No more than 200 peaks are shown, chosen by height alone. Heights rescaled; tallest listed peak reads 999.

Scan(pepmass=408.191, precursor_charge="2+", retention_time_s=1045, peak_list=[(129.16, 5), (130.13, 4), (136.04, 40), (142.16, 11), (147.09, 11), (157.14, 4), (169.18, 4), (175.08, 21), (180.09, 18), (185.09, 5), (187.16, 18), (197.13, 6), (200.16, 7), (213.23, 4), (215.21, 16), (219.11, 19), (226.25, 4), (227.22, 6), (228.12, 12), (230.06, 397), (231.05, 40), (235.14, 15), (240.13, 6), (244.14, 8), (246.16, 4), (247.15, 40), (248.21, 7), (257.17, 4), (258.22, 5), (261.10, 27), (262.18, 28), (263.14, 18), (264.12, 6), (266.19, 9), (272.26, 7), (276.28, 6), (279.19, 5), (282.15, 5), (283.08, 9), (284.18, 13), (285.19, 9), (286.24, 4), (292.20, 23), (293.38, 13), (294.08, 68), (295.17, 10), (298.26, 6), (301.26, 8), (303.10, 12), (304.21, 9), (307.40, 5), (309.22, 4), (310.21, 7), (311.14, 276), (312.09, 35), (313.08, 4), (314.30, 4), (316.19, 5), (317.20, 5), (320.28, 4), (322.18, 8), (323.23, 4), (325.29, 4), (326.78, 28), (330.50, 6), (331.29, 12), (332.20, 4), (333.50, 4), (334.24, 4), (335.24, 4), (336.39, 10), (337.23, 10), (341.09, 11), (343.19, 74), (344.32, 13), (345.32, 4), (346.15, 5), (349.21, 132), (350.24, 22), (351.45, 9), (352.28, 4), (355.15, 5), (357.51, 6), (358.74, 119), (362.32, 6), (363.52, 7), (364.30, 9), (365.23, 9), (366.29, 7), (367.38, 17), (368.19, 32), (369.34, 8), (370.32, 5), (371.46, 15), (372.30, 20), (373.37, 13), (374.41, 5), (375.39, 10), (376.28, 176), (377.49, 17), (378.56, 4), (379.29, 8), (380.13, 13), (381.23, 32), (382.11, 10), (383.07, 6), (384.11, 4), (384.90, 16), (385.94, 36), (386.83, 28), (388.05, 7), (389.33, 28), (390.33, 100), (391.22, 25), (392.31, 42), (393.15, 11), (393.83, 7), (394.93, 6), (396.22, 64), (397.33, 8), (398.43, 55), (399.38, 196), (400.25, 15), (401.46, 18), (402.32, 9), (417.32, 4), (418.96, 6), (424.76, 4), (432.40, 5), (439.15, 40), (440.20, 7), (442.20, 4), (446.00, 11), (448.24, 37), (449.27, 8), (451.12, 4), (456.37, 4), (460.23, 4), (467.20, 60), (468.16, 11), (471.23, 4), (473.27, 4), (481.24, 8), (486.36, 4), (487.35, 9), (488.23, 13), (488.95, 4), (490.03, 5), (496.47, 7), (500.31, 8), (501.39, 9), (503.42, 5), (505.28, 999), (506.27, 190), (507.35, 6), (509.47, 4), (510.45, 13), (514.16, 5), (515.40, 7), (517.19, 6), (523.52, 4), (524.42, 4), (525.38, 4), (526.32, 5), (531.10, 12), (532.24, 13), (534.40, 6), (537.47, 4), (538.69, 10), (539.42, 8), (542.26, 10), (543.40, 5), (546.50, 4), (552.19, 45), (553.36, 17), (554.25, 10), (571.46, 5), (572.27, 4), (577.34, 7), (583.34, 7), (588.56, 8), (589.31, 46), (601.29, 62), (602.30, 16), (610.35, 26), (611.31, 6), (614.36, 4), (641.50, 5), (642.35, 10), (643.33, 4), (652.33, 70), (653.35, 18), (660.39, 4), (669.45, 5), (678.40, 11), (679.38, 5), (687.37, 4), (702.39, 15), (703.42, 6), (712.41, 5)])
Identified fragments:
y5 505.28
b2 311.14
parent-H2O(2+) 399.38
y5 13C 506.27
y3 349.21
y6 652.33
b4 467.20
y4 448.24
b3 368.19
y6(2+) 326.78
y2 262.18
y1 175.08
y6 13C 653.35
b4 13C 468.16
b3 13C 369.34
y4 13C 449.27
Candidate sequences:
  YM(ox)GVSSR | 99%
Elemental formula: C33H54N10O12S; Intensity explained: 42%; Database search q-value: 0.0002; Source protein: Oligopeptide transport system permease protein OppC (oppC, P9WFZ9); Residues: 183-189; Protein's organism: Mycobacterium tuberculosis; Precursor neutral mass: 814.367 Da

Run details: Organism of origin: Mycobacterium tuberculosis variant bovis BCG. Conditions of this sample: strain: BCG; material: membrane vesicles; extract: SDS-PAGE in-gel tryptic digest. The proteins were cleaved with trypsin. MS instrument: LTQ Orbitrap Velos Pro. Low-resolution MS/MS; allow 0.5 m/z on fragment masses.